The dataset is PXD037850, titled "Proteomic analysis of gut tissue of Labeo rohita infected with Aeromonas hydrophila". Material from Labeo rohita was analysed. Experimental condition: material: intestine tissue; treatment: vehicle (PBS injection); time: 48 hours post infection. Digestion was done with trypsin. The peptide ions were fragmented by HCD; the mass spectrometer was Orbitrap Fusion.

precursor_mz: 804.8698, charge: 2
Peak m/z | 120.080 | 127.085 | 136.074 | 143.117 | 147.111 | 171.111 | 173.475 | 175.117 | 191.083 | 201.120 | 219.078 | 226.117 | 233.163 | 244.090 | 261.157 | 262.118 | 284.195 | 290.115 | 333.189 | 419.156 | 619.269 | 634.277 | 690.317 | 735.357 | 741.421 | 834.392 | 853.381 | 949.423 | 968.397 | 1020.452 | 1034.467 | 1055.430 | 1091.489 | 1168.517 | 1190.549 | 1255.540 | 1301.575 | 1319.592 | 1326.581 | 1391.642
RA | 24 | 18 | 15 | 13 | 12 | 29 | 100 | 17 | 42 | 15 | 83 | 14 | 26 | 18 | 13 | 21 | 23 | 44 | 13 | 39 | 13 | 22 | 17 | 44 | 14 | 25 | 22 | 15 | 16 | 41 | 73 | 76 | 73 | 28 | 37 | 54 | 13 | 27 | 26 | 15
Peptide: M[+15.9949]AAEVAADSLGDEWK
How sure: 90%
Also possible: none
Mods: oxidation on M1 | Monoisotopic mass: 1607.7137 Da | Error: +7.0 ppm | Explained intensity: 43% | Backbone bonds with an ion: 10 of 14 | From protein: Small ribosomal subunit protein eS6 (ROHU_019264, A0A498NBX9) | Protein positions: 1-15 | Precursor neutral mass: 1607.725 Da | Order not shown by the fragments: M1-A2, S9-L10, G11-E13
Matched peaks: 147.111 y1; 333.189 y2; 634.277 y5; 834.392 y7; 949.423 y8; 1020.452 y9; 1091.489 y10; 1190.549 y11; 1319.592 y12; 219.078 b2; 290.115 b3; 419.156 b4; 226.117 b3-CH4SO; 191.083 a2; 262.118 a3; 201.120 SL internal
Another precursor seems to contribute: VALASLSDYANNSER/2 at m/z 805.39, with 171.111 b2; 175.117 y1; 284.195 b3; 619.269 y5; 968.397 y8; 1055.430 y9; 1168.517 y10; 1255.540 y11; 1326.581 y12